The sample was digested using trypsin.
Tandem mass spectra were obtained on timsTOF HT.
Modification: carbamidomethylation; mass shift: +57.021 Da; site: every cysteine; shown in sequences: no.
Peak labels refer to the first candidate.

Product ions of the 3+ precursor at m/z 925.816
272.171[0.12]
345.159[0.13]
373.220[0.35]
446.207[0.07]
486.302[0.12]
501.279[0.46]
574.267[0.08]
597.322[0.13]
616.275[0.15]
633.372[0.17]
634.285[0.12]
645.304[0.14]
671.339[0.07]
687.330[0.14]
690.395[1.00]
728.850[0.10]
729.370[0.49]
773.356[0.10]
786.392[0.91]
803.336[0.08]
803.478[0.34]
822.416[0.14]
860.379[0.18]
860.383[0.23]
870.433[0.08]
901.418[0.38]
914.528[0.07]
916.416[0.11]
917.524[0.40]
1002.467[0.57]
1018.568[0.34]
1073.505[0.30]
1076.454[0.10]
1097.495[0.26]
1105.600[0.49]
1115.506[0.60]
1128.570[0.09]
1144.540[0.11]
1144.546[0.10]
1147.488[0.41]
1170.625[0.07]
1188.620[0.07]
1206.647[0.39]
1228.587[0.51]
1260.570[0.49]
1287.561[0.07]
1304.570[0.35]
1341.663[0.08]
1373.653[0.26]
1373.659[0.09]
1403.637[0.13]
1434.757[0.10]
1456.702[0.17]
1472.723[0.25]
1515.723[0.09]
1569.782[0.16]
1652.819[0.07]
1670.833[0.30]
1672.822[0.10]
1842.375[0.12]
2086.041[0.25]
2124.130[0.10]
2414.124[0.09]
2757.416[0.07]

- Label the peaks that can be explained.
  272.171,y2
373.220,y3
486.302,y4
633.372,y5
690.395,y6
803.478,y7
917.524,y8
1018.568,y9
1105.600,y10
1206.647,y11
1434.757,y13
634.285,b7
860.383,b9
1115.506,b12
1228.587,b13
1341.663,b14
1456.702,b15
1569.782,b16
1670.833,b17
2086.041,b21
501.279,y9-NH3++
2124.130,y20-H2O
616.275,b7-H2O
1097.495,b12-H2O
1652.819,b17-H2O
597.322,int(PSAILD)

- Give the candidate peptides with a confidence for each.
  - IGMGTSSPEPSAILDLTSTNLGFLTPR 99%
Likely interfering peptide: NMVTGAAQMDGAILVCAATDGPMPQTR/3 at m/z 926.10, with b3 345.159, b4 446.207, b6 574.267, b7 645.304, y6 729.370, b8 773.356, y7 786.392, y8 901.418, y9 1002.467, y10 1073.505, b11 1076.454, y11 1144.540, b12 1147.488, b13 1260.570, y12 1304.570, b14 1373.653, y13 1403.637, b15 1472.723